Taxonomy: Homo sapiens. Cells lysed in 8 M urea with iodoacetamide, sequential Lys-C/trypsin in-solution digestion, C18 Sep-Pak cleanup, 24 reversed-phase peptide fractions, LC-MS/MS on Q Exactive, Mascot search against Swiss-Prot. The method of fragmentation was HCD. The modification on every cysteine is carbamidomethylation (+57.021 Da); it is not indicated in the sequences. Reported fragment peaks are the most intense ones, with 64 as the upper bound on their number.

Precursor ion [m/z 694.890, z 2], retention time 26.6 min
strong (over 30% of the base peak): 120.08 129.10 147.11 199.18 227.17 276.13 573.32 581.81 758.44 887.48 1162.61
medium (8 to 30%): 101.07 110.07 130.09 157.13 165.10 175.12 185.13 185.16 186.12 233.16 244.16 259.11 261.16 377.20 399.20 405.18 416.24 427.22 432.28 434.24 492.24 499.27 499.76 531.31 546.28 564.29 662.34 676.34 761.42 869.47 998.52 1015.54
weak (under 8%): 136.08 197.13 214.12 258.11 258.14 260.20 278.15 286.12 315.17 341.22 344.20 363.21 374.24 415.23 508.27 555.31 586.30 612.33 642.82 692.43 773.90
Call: LIFQEGKPVTEK, 99%
Modified residues: none | Calculated monoisotopic mass: 1387.7711 Da | Backbone bonds with an ion: 7 of 11 | Species: Homo sapiens | Precursor neutral mass: 1387.765 Da | Order not fixed by the main ion series: G6-K7, P8-V9, T10-E11
Peak labels: 147.11 y1; 377.20 y3; 573.32 y5; 758.44 y7; 887.48 y8; 1015.54 y9; 508.27 y9++; 1162.61 y10; 581.81 y10++; 227.17 b2; 374.24 b3; 129.10 y1-H2O; 130.09 y1-NH3; 258.14 y2-H2O; 555.31 y5-H2O; 869.47 y8-H2O; 998.52 y9-NH3; 499.27 y9-H2O++; 499.76 y9-NH3++; 199.18 a2; 186.12 internal GK; 197.13 internal PV; 233.16 internal IF-CO; 258.11 internal QE; 261.16 internal IF; 276.13 internal FQ; 315.17 internal EGK; 405.18 internal FQE; 427.22 internal PVTE; 101.07 Q immonium; 120.08 F immonium